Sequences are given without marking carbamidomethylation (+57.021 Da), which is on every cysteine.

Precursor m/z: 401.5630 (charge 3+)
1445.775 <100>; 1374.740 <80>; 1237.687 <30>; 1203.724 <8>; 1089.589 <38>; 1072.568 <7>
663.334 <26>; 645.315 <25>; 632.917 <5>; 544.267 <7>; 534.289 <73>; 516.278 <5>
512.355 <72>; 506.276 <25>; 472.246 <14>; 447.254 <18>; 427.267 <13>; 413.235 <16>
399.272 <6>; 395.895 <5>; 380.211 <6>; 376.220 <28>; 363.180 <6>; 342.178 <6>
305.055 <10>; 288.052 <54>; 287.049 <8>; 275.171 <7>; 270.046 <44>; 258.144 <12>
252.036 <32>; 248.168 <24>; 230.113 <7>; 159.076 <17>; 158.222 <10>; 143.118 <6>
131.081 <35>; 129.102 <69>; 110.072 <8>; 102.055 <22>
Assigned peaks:
y2 +QK 275.171
y3 +T 376.220
y4 +A 447.254
y5 +S 534.289
y6 +E 663.334
y10 1089.589
b4 427.267
y1-H2O 129.102
y2-NH3 258.144
y5-H2O 516.278
y6-H2O 645.315
y9-H2O++ 472.246
y10-NH3 1072.568
a4 399.272
imm. E 102.055
Best match: LKQGIESATQK
ID confidence: high
Modifications: none
Elemental formula: C51H91N15O18
Calculated monoisotopic mass: 1201.6667 Da
Intensity explained: 37%
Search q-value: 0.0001
Protein match: Nucleotide-binding protein YajQ (yajQ, P0A8E9)
Position in protein: 98-108
Observed mass: 1201.667 Da
Residues the ladder does not order: K2-G4, Q10-K11

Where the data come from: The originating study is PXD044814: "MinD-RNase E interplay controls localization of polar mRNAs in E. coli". The biological source of the sample is Escherichia coli. Recorded for this sample: strain: chi1488 (minicell-producing); material: minicells (cell poles); extract: anti-GFP pull-down of MS2-GFP-bound RNA, on-bead tryptic digest. The digestion used trypsin. The mass spectrometer used for acquisition was Q Exactive Plus. Charge deconvolution was applied to those fragments whose charge was readable.